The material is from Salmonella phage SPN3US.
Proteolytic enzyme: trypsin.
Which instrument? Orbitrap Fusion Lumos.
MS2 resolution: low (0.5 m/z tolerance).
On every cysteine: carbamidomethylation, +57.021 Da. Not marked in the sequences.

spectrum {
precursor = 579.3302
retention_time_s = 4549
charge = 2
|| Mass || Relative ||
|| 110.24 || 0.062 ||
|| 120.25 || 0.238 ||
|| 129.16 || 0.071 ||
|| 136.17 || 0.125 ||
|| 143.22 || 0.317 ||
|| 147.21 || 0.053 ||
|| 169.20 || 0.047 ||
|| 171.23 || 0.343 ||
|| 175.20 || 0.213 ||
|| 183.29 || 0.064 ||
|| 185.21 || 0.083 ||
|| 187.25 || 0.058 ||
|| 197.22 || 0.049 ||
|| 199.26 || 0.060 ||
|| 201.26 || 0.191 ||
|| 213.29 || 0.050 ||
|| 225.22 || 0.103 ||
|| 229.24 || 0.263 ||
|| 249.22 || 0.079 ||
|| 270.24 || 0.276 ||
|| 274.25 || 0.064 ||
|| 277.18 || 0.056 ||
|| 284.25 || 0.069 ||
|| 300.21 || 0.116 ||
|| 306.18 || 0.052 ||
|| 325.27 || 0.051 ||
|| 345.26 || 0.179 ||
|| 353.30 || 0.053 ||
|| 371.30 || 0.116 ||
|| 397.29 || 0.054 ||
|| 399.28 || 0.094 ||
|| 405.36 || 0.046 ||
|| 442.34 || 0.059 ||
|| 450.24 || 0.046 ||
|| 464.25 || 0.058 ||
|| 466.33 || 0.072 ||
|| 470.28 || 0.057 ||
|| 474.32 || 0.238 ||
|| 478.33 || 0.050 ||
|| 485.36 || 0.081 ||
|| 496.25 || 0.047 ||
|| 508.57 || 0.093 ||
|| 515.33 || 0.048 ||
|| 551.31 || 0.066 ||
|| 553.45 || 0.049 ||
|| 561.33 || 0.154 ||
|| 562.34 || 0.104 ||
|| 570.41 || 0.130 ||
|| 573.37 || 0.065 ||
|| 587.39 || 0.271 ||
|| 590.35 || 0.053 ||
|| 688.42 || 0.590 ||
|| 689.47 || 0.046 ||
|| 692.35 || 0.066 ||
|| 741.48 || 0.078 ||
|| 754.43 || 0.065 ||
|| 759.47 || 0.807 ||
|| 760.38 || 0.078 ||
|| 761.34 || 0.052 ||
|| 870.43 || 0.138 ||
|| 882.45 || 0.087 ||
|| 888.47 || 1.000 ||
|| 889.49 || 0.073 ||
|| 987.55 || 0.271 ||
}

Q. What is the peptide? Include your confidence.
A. GLVEATLEAVR
ID confidence: confident

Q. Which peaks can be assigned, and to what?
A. a(2) 143.22; b(2) 171.23; y(1) 175.20; b(3) 270.24; y(2) 274.25; y(3) 345.26; a(4) 371.30; b(4) 399.28; a(5) 442.34; b(5) 470.28; y(4) 474.32; y(9)-H2O^2+ 485.36; b(6)-H2O 553.45; y(5) 587.39; y(6) 688.42; y(6) iso1 689.47; y(7)-H2O 741.48; y(7) 759.47; y(7) iso1 760.38; y(8)-H2O 870.43; y(8) 888.47; y(8) iso1 889.49; y(9) 987.55